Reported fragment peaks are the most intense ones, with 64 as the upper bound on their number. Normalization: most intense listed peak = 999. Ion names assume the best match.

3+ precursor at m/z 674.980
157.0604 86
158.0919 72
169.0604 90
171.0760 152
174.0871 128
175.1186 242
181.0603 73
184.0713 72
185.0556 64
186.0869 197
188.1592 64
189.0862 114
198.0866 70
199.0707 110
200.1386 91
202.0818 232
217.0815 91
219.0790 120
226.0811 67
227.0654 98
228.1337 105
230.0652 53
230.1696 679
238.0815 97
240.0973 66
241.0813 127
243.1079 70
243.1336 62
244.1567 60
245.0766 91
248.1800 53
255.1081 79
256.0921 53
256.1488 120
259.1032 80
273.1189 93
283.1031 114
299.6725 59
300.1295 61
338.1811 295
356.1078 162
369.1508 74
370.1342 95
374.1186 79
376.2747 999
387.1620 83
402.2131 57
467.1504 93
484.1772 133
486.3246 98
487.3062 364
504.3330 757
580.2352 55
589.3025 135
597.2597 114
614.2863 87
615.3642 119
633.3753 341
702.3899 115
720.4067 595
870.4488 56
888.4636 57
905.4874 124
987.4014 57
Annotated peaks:
- 376.2747: y1 +K(tmt)
- 504.3330: y2 +Q
- 633.3753: y3 +E
- 720.4067: y4 +S
- 905.4874: y6 +GQ
- 202.0818: b2 +NS
- 259.1032: b3 +G
- 387.1620: b4 +Q
- 614.2863: b6 +NL
- 987.4014: b9 +EED
- 486.3246: y2-H2O
- 487.3062: y2-NH3
- 244.1567: y2-NH3^2+
- 615.3642: y3-H2O
- 702.3899: y4-H2O
- 888.4636: y6-NH3
- 184.0713: b2-H2O
- 185.0556: b2-NH3
- 369.1508: b4-H2O
- 370.1342: b4-NH3
- 484.1772: b5-NH3
- 597.2597: b6-NH3
- 174.0871: a2
- 158.0919: int(GQ-CO)
- 186.0869: int(GQ)
- 189.0862: int(SE-CO)
- 199.0707: int(SE-H2O)
- 200.1386: int(NL-CO)
- 217.0815: int(SE)
- 227.0654: int(ED-H2O)
- 228.1337: int(NL)
- 243.1079: int(QN)
- 243.1336: int(LE)
- 245.0766: int(ED)
- 255.1081: int(SGQ-H2O)
- 273.1189: int(SGQ)
- 300.1295: int(GQN)
- 356.1078: int(EED-H2O)
- 374.1186: int(EED)
- 230.1696: tag ion
Best hit: NSGQNLEEDMGQSEQK(tmt), almost certain
Modifications: a TMT 6/10/11-plex tag on K16
Formula: C77[13C]4H132N23[15N]O34S
Bond coverage: 10 of 15
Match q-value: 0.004
Neutral mass: 2021.918 Da
Stretches of unproven order: N1-S2, N5-L6, E7-D9, G11-Q12

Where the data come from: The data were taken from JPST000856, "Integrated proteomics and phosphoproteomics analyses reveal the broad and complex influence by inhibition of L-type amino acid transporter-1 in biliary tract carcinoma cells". The sample derives from Homo sapiens. Sample conditions: strain: KKU-213; material: biliary tract cancer cells; extract: whole proteome. The protein sample was treated with trypsin for digestion. Analysis was carried out on Q Exactive.